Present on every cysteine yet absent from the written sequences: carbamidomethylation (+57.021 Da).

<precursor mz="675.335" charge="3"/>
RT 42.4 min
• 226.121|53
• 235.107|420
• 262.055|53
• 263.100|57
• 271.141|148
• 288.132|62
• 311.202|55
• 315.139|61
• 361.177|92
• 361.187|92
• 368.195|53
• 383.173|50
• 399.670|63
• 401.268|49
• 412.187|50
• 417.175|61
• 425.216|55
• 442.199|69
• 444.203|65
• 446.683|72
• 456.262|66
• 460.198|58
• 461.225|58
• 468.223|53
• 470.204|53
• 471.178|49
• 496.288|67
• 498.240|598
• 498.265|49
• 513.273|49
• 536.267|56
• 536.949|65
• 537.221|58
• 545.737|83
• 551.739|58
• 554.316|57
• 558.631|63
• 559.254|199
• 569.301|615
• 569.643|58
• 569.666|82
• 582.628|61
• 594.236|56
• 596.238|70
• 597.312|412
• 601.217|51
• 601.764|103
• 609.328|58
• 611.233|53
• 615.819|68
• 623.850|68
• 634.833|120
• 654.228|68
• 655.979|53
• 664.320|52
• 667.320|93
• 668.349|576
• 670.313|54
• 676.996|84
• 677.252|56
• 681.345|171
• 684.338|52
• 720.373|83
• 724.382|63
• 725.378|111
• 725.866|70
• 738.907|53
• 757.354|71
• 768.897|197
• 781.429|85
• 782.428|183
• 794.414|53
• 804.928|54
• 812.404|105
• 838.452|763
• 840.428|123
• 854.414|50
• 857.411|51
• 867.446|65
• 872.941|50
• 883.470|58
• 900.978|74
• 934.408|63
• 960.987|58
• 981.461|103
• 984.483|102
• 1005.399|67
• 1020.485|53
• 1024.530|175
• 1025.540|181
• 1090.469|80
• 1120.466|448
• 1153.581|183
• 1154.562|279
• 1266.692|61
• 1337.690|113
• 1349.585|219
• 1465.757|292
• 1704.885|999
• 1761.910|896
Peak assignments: y3 (361.187), y4 (498.240), y5 (597.312), y6 (668.349), y7 (781.429), y8 (838.452), y9 (1024.530), y10 (1153.581), y12 (1337.690), y13 (1465.757), y14++ (768.897), y16 (1704.885), y17 (1761.910), b2 (263.100), b4 (417.175), b6 (559.254), y13-H2O++ (724.382), y17-NH3++ (872.941), b5-H2O (470.204), b9-NH3 (854.414), a2 (235.107), internal AAQ (271.141), internal PAAQ (368.195), y9 13C (1025.540)
Best match: DFGPAAQAIEWGIAVHEGR
Est. probability: 99%
Elemental formula: C91H134N26O27
Backbone bonds with an ion: 14 of 18
From protein: PiuB-related membrane protein (CCNA_03616, A0A0H3CDU1)
Residues: 356-374
Species: Caulobacter vibrioides
Observed mass: 2022.983 Da
Order not fixed by the main ion series: D1-F2, A8-I9, E17-R19

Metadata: The sample comes from Caulobacter vibrioides NA1000. Experimental condition: strain: NA1000; material: whole cells. Cleavage enzyme: trypsin. Note that the instrument was timsTOF Pro.